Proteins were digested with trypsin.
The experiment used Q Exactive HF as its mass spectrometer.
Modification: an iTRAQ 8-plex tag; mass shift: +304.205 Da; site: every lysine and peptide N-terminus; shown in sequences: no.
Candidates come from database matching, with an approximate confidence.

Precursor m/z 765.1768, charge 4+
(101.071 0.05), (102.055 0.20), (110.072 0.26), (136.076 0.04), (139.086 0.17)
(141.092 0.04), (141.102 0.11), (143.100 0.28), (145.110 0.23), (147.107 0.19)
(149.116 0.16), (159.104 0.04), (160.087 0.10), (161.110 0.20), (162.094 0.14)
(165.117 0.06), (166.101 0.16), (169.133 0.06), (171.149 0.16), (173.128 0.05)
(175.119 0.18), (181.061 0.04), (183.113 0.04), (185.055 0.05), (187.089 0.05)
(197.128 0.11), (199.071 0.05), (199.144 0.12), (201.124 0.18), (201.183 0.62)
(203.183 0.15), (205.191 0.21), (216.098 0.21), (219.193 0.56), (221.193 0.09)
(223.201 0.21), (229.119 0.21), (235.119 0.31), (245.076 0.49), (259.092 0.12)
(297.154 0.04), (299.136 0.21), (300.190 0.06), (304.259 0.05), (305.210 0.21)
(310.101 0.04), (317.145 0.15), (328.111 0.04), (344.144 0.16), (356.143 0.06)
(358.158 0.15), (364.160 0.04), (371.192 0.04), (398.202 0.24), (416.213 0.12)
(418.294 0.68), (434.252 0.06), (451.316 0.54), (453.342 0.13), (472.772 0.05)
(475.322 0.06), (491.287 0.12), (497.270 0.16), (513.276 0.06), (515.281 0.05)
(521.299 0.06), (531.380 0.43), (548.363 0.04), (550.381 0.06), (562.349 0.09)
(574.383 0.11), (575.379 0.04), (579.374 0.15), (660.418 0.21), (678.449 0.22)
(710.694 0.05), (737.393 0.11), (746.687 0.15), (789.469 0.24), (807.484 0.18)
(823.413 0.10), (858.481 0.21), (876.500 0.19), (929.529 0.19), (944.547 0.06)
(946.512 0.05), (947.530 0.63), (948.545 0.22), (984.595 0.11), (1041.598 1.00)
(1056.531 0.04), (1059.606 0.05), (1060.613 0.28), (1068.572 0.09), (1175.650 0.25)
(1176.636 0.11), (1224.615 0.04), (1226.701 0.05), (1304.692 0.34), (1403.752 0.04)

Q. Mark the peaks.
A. y(1) 451.316, y(2) 579.374, y(3) 678.449, y(4) 807.484, y(5) 944.547, y(5)(2+) 472.772, y(6) 1041.598, y(6)(2+) 521.299, b(1) 418.294, b(2) 531.380, b(3) 660.418, b(4) 789.469, b(5) 876.500, b(6) 947.530, b(7) 1060.613, b(8) 1175.650, b(9) 1304.692, b(10) 1403.752, y(2)-17 562.349, b(5)-18 858.481, b(6)-18 929.529, internal TNT-18 299.136, internal VVT 300.190, internal TNT 317.145, internal DEV 344.144, internal IDE 358.158, internal PHE 364.160, internal VTNT 416.213, Q immonium 101.071, E immonium 102.055, H immonium 110.072, whole tag 305.210

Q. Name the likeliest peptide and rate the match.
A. LIEESAIDEVVVTNTVPHEVQK (confidence 0.99)

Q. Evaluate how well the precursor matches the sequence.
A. We calculate m/z 765.1787, so the error is -2.4 ppm.

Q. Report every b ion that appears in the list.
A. b1, b2, b3, b4, b5, b6, b7, b8, b9 and b10.